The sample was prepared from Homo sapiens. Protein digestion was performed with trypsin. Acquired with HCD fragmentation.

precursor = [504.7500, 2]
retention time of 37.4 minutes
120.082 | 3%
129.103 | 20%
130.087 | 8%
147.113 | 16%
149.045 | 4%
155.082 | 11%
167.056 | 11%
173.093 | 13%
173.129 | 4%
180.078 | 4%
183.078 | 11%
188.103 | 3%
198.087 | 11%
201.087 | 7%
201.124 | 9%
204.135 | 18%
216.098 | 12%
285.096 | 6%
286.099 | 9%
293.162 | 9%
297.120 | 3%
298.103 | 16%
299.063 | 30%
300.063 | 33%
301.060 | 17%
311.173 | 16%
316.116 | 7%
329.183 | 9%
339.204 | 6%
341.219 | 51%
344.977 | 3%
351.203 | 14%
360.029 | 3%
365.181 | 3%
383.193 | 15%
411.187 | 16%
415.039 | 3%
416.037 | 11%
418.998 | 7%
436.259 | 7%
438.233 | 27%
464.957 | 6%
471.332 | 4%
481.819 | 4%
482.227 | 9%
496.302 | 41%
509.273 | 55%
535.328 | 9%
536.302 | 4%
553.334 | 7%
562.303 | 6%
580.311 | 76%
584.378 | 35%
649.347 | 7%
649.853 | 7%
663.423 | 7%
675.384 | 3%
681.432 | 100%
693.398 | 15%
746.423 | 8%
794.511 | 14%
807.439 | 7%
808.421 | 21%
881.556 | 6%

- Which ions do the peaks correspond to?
  147.113 [y1+ +K]; 204.135 [y2+ +G]; 351.203 [y3+ +F]; 438.233 [y4+ +S]; 509.273 [y5+ +A]; 580.311 [y6+ +A]; 693.398 [y7+ +L]; 808.421 [y8+ +N(+0.98)]; 201.087 [b2+ +EA]; 316.116 [b3+ +N(+0.98)]; 129.103 [y1-H2O+]; 130.087 [y1-NH3+]; 562.303 [y6-H2O+]; 675.384 [y7-H2O+]; 183.078 [b2-H2O+]; 298.103 [b3-H2O+]; 411.187 [b4-H2O+]; 482.227 [b5-H2O+]; 173.093 [a2+]; 120.082 [immonium F]

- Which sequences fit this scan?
  - EAN(+0.98)LAASFGK, probability 0.90

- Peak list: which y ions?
  y1, y2, y3, y4, y5, y6, y7 and y8.

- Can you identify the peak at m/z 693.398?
  Identity of m/z 693.398: y7+ - the last 7 residues (LAASFGK), charge 1+.

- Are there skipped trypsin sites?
  The peptide contains none.

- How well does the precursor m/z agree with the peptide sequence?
  With a calculated m/z of 504.7535, the error comes to -6.9 ppm.